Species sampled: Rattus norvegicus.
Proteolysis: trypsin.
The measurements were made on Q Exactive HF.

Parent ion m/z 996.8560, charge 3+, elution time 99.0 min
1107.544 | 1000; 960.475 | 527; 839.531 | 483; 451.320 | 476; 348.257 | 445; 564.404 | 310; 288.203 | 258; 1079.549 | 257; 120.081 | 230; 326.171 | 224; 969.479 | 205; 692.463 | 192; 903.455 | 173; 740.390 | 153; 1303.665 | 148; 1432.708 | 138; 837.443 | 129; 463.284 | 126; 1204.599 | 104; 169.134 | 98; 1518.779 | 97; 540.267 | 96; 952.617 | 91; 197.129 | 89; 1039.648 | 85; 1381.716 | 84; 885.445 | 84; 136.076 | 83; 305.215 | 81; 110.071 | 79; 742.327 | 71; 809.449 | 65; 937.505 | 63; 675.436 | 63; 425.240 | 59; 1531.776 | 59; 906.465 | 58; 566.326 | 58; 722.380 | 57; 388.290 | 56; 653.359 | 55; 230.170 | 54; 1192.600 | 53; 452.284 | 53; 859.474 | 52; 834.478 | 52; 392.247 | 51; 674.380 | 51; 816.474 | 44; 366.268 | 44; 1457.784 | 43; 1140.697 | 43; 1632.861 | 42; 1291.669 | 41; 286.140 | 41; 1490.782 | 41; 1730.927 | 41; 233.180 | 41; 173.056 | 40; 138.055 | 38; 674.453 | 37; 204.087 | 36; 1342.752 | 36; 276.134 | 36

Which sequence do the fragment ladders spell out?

Converting the precursor at m/z 996.8560 (3+) to neutral mass gives 2987.546 Da.

y series from the C-terminal end, starting value H2O + H+ (19.018):
y1 451.320: +432.302 = K(+304.21)
y2 564.404: +113.084 = L/I
y3 692.463: +128.059 = Q
y4 839.531: +147.068 = F
y5 952.617: +113.086 = L/I
y6 1039.648: +87.031 = S
y7 1140.697: +101.049 = T
y9 1342.752: +202.055 = a gap that may be D + S (this step gives no order)
y10 1457.784: +115.032 = D
Last y -> MH+ (whole peptide): 1530.77 = a gap, not read here

b ions read from the N-terminal end; the starting point is a proton (1.007):
b1 452.284: +451.277 = F with the terminal +304.21
b2 566.326: +114.042 = N
b3 653.359: +87.033 = S
b4 740.390: +87.031 = S
b5 903.455: +163.065 = Y
b6 960.475: +57.020 = G
b7 1107.544: +147.069 = F
b8 1204.599: +97.055 = P
b9 1303.665: +99.066 = V
b10 1432.708: +129.043 = E
b11 1531.776: +99.068 = V

These singly charged ions give only part of the sequence: (tmtpro)-FNSSYGFPVEVD{202.055}TSLFQLK(tmtpro). Leu and Ile weigh the same, so both are written L.

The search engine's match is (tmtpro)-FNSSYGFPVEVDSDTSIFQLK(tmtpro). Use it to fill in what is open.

SD weighs 202.059, for the gap of 202.055.
Peptide mass: 2987.541 Da (calculated).

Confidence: 0.99
Peaks accounted for:
1107.544 b7
960.475 b6
839.531 y4
451.320 y1
564.404 y2
1079.549 a7
120.081 imm. F
326.171 internal-PVE
692.463 y3
903.455 b5
740.390 b4
1303.665 b9
1432.708 b10
1204.599 b8
169.134 internal-PV-CO
540.267 internal-PVEVD
952.617 y5
197.129 internal-PV
1039.648 y6
885.445 b5-H2O
136.076 imm. Y
305.215 whole tag
675.436 y3-NH3
425.240 internal-PVEV
1531.776 b11
566.326 b2
722.380 b4-H2O
653.359 b3
452.284 b1
1457.784 y10
1140.697 y7
674.453 y3-H2O
1342.752 y9
276.134 internal-FQ